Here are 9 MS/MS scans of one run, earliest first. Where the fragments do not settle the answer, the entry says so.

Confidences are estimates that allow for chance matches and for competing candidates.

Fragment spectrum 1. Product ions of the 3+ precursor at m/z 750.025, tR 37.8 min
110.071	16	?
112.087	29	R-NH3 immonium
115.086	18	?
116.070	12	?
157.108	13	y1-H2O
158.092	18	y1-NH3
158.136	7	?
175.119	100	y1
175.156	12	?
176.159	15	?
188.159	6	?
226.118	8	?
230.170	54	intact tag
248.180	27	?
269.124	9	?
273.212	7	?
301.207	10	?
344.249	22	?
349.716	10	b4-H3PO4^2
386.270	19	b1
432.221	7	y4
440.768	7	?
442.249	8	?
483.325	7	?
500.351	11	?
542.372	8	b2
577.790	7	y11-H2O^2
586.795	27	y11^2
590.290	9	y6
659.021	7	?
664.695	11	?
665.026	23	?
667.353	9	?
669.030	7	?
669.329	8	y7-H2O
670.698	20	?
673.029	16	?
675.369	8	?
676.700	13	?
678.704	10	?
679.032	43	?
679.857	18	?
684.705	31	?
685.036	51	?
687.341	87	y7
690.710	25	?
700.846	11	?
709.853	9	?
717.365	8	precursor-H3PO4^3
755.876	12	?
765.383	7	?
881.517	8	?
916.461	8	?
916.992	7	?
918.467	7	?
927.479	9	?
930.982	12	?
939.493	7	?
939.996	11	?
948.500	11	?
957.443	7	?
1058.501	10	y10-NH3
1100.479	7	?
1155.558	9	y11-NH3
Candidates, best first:
* [+229.1629]-RRS[+79.9663]SLS[+79.9663]PTMRPGTGAER | 55%
* [+229.1629]-RRSS[+79.9663]LS[+79.9663]PTMRPGTGAER | 40%
The doubt is over which residue is modified.

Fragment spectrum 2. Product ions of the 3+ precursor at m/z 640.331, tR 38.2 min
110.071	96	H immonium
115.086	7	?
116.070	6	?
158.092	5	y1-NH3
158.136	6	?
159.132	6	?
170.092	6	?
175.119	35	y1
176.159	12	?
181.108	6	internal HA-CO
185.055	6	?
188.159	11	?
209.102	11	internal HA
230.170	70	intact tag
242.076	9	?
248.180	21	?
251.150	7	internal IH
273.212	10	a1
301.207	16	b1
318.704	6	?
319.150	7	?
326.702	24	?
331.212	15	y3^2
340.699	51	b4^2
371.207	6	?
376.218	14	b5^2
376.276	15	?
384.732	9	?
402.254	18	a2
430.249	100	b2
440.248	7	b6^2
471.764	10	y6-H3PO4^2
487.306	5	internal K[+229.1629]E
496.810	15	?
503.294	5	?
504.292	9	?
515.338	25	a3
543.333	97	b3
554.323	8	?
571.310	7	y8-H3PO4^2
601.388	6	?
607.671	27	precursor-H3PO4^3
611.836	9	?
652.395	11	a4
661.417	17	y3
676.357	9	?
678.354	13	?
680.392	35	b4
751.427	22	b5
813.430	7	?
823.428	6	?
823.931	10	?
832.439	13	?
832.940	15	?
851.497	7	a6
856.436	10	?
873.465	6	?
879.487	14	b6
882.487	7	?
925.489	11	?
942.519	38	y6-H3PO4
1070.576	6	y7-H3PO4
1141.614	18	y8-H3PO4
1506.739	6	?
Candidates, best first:
* [+229.1629]-AEIHAQPS[+79.9663]DK[+229.1629]ER | 99%
Elemental formula: C73[13C]8H134N21[15N]2O28P; Explained intensity: 71%; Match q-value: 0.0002

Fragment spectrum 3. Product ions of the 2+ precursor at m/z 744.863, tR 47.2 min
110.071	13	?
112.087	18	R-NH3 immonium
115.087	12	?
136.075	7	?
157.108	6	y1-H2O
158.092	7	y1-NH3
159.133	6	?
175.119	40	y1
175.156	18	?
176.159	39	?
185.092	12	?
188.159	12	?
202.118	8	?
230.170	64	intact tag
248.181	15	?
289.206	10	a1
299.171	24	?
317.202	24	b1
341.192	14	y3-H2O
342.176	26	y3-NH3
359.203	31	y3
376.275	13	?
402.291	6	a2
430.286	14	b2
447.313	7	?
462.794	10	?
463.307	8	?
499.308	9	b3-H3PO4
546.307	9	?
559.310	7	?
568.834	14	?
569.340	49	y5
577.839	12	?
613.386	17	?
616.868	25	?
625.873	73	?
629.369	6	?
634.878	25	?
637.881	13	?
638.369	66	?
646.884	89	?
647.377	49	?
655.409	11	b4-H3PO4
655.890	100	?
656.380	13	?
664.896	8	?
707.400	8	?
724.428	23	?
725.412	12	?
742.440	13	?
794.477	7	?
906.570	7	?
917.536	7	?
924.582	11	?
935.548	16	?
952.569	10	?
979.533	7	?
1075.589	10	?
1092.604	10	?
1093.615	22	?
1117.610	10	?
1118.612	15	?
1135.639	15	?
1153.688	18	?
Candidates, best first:
* [+229.1629]-SLS[+79.9663]RS[+79.9663]PLPSR | 95%
Elemental formula: C54[13C]4H104N17[15N]O23P2; Explained intensity: 26%; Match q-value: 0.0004; Source protein: Cyclin-dependent kinase 12 (CDK12, Q9NYV4)

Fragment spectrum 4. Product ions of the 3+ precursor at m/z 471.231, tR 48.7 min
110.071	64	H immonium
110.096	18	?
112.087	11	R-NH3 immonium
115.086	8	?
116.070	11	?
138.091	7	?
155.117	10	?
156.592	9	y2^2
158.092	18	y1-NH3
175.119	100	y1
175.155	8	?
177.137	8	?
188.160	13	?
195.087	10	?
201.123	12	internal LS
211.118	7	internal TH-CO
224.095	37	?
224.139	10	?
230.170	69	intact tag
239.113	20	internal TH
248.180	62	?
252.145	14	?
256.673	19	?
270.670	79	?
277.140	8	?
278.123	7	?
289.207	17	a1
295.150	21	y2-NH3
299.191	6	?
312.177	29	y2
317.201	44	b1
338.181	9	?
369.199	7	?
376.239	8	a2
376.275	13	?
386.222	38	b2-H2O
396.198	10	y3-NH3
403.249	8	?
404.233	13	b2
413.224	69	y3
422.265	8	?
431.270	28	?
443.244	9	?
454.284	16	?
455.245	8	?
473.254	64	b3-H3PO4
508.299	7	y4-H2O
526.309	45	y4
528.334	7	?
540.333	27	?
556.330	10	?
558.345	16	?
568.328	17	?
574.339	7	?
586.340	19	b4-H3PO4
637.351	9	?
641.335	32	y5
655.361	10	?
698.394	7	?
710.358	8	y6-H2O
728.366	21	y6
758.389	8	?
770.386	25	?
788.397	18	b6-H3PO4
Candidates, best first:
* [+229.1629]-SSS[+79.9663]LSDLTHR | 90%
Elemental formula: C52[13C]4H96N16[15N]O23P; Explained intensity: 57%; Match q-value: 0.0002; Source protein: Early estrogen-induced gene 1 protein (EEIG1, Q5T9C2)

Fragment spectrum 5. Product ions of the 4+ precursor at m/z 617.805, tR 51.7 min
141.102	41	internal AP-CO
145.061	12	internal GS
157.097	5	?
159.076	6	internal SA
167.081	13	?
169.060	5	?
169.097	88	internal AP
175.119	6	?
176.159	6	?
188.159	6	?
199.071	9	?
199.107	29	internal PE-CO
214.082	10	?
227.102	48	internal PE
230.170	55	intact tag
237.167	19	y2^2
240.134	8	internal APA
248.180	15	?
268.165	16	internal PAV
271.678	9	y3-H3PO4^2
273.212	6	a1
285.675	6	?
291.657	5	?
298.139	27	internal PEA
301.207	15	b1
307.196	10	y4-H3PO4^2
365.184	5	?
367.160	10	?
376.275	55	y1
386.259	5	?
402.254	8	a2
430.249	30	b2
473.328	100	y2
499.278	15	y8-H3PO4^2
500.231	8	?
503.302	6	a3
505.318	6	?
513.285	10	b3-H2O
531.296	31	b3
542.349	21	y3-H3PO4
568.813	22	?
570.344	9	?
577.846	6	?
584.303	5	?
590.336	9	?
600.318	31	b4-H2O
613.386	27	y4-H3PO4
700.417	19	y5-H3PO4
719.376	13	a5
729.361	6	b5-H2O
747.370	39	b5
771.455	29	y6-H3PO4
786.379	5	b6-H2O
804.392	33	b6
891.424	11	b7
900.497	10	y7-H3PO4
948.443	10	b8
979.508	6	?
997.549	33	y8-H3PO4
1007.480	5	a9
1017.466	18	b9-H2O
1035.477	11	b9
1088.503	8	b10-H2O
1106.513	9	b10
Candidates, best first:
* [+229.1629]-AETSEGSGSAPAVPEASAS[+79.9663]PK[+229.1629] | 99%
Elemental formula: C95[13C]8H169N24[15N]2O41P; Explained intensity: 85%; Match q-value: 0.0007; Source protein: Methyl-CpG-binding protein 2 (MECP2, P51608)

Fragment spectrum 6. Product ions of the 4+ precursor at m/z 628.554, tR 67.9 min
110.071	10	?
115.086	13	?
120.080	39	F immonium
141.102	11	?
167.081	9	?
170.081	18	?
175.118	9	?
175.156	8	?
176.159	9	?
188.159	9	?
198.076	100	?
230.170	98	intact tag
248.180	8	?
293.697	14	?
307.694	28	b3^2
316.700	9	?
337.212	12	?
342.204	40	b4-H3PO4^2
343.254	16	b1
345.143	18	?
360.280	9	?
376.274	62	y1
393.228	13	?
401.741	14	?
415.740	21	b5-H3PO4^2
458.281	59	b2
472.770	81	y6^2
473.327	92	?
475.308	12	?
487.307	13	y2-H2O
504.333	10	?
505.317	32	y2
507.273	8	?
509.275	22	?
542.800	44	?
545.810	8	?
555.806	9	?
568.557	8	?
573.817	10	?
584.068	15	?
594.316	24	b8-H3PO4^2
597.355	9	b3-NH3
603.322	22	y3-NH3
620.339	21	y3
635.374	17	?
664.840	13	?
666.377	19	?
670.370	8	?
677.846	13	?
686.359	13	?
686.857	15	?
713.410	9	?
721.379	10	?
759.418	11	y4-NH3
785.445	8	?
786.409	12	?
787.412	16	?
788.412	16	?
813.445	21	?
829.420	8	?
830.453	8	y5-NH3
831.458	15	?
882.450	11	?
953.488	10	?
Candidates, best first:
* [+229.1629]-LDRS[+79.9663]FLEDTT[+79.9663]PARDEK[+229.1629] | 70%
* [+229.1629]-LDRS[+79.9663]FLEDT[+79.9663]TPARDEK[+229.1629] | 30%
The doubt is over which residue is modified.
Source protein: Rab-like protein 6 (RABL6, Q3YEC7)

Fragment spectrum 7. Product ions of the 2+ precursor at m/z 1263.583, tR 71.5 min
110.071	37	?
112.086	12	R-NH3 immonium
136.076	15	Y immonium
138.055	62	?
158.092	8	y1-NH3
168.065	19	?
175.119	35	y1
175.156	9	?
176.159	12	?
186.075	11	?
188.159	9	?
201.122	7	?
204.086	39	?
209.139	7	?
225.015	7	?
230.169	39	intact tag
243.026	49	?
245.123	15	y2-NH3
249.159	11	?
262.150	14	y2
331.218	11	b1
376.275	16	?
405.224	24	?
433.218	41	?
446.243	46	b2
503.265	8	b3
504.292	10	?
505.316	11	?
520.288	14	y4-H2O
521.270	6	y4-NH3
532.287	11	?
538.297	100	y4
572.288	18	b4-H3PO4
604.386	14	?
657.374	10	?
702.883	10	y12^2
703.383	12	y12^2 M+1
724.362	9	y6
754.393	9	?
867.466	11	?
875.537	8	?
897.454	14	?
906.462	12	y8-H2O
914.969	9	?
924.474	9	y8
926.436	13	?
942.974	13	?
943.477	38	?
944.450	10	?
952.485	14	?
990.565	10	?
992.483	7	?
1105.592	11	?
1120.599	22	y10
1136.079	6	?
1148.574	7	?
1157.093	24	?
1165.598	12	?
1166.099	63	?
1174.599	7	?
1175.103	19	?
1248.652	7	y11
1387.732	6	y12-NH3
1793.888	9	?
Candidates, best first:
* [+229.1629]-TDGS[+79.9663]IS[+79.9663]GDRQPVTVADYISR | 98%
Elemental formula: C97[13C]4H167N28[15N]O42P2; Explained intensity: 37%; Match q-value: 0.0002; Source protein: RNA-binding protein FXR2 (FXR2, P51116)

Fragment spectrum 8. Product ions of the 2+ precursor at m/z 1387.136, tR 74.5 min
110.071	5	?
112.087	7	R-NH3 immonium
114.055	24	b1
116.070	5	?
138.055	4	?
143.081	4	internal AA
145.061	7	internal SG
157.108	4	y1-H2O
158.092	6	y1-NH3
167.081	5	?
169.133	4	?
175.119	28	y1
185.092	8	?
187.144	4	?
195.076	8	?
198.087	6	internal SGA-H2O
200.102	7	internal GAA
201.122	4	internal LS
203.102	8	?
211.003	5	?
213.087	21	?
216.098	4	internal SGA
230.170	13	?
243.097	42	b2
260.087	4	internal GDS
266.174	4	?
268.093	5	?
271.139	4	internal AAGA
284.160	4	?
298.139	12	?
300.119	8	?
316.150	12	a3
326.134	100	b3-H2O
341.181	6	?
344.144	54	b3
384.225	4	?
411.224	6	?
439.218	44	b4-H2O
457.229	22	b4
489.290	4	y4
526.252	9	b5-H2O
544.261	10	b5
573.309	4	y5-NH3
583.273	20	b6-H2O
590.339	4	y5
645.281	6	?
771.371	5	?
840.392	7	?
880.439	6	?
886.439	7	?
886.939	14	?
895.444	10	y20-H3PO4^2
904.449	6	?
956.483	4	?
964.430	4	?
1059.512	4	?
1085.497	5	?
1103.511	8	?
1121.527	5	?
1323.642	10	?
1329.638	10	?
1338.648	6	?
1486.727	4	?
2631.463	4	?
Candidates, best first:
* [+42.0106]-AETLSGLGDSGAAGAAALSSASS[+79.9663]ETGTRR | 30%
* [+42.0106]-AETLSGLGDSGAAGAAALSSAS[+79.9663]SETGTRR | 25%
* [+42.0106]-AETLSGLGDSGAAGAAALSS[+79.9663]ASSETGTRR | 20%
* [+42.0106]-AETLSGLGDS[+79.9663]GAAGAAALSSASSETGTRR | 5%
* anything else | 20%
The doubt is over which residue is modified.
Source protein: Scaffold attachment factor B1 (SAFB, Q15424)

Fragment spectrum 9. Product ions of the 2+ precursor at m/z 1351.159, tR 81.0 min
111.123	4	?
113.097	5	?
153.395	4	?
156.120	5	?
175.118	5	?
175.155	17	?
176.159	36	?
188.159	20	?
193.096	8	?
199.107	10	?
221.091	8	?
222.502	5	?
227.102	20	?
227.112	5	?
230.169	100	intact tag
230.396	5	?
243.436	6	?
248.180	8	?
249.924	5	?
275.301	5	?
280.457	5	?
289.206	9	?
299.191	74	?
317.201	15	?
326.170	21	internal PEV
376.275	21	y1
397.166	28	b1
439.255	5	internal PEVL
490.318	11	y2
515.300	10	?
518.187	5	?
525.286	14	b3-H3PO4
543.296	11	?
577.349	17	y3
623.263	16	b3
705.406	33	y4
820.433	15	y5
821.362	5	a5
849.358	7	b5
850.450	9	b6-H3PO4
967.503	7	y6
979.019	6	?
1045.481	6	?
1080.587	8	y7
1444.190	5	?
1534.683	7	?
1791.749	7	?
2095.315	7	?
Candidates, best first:
* [+229.1629]-S[+79.9663]PEPEVLSTQEDLFDQSNK[+229.1629] | 99%
Elemental formula: C108[13C]8H184N25[15N]2O44P; Explained intensity: 48%; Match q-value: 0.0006; Source protein: TP53-binding protein 1 (TP53BP1, Q12888)

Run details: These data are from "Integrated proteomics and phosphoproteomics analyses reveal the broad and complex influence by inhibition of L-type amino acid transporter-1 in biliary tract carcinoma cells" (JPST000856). Species of origin: Homo sapiens. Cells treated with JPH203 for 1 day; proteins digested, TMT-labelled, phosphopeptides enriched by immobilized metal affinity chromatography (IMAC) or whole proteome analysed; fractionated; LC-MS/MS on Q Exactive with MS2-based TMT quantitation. Conditions of this sample: strain: KKU-213; material: biliary tract cancer cells; extract: IMAC phosphopeptide enrichment. Digest: trypsin. Acquired on Q Exactive.